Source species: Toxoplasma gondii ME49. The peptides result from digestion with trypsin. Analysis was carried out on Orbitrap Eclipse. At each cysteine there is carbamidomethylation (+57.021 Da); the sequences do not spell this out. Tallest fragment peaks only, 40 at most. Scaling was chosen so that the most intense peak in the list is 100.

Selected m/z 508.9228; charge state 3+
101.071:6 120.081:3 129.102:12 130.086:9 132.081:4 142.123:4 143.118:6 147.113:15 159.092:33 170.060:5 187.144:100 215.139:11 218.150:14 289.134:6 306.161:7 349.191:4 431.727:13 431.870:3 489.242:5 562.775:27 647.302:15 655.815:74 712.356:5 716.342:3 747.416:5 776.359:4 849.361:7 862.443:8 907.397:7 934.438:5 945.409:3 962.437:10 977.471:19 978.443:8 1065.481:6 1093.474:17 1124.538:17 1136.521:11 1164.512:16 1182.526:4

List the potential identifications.
TLWFDDRELMAK (0.99)

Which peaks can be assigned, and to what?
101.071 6 ?
120.081 3 imm F
129.102 12 y1-H2O
130.086 9 y1-NH3
132.081 4 ?
142.123 4 ?
143.118 6 ?
147.113 15 y1
159.092 33 imm W
170.060 5 ?
187.144 100 a2
215.139 11 b2
218.150 14 y2
289.134 6 ?
306.161 7 ?
349.191 4 y3
431.727 13 y7++
431.870 3 ?
489.242 5 y8++
562.775 27 y9++
647.302 15 y10-NH3++
655.815 74 y10++
712.356 5 y11++
716.342 3 ?
747.416 5 y6
776.359 4 ?
849.361 7 ?
862.443 8 y7
907.397 7 ?
934.438 5 b7
945.409 3 ?
962.437 10 ?
977.471 19 y8
978.443 8 ?
1065.481 6 ?
1093.474 17 ?
1124.538 17 y9
1136.521 11 ?
1164.512 16 ?
1182.526 4 ?

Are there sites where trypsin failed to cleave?
Missed after R7; count 1.

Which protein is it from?
Rhoptry neck protein 2 (RON2, B6KV60), residues 619 to 630.

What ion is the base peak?
The ion a2 gives the peak at m/z 187.144; it corresponds to the first 2 residues (TL), charge 1+, minus CO.

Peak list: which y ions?
y1, y2, y3, y6, y7, y8, y9, y10 and y11.